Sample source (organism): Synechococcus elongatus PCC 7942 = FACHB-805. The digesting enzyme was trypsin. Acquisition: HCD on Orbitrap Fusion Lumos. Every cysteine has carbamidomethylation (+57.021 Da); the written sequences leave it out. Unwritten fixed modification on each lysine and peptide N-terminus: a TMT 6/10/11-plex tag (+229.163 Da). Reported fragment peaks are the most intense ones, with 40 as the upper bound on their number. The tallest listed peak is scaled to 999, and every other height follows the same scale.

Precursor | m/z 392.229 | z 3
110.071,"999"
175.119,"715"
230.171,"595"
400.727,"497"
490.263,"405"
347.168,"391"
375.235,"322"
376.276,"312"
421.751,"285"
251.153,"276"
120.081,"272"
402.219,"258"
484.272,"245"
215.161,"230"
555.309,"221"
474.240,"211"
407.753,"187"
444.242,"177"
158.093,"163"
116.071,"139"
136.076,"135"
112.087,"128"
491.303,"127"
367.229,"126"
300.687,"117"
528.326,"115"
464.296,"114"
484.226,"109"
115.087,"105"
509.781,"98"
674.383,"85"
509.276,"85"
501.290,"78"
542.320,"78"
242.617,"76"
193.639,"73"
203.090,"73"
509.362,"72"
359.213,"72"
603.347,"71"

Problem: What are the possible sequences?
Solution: RDAIDSIR, confident, 99%

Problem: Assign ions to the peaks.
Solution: y1 (175.119), y3 (375.235), y4 (490.263), y5 (603.347), y6 (674.383), b1²⁺ (193.639), b2²⁺ (251.153), b5²⁺ (400.727), b6²⁺ (444.242), y1-NH3 (158.093), b2-NH3 (484.272), b3-NH3 (555.309), immonium R-NH3 (112.087), cleaved tag (230.171)

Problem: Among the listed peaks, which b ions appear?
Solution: b1, b2, b5 and b6.

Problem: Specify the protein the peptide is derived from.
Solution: Ribosome-recycling factor (frr, Q31QY0), residues 130 to 137.

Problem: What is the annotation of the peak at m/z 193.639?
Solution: m/z 193.639 corresponds to b1²⁺, i.e. the first residue (R), charge 2+.

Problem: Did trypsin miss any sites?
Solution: The enzyme failed to cut after R1, giving a count of 1.